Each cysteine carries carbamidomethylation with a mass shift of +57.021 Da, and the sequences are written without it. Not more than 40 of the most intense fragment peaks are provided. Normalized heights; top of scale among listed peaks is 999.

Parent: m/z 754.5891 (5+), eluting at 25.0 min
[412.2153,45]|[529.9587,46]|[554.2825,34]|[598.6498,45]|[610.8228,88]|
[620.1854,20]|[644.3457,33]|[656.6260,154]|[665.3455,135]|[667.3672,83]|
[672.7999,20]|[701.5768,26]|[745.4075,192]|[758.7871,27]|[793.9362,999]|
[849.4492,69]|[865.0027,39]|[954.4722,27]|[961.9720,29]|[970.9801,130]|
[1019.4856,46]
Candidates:
1. NTTIPTKKEQVFSTYSDNQPGVLIQVYEGERAR	low, 60%
Observed mass: 3767.909 Da
Identified fragments: b4-H2O 412.2153 | y9²⁺ 554.2825 | y10²⁺ 610.8228 | y11²⁺ 667.3672 | y13²⁺ 745.4075 | y14²⁺ 793.9362 | y15-NH3²⁺ 849.4492 | b17-H2O²⁺ 961.9720 | b17²⁺ 970.9801 | b18-NH3²⁺ 1019.4856

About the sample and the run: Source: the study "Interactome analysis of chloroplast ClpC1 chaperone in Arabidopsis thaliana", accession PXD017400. This sample is of Arabidopsis thaliana origin. Experimental condition: material: rosette leaf, StrepTactin affinity eluate. Cleavage enzyme: trypsin. Spectra from Q Exactive.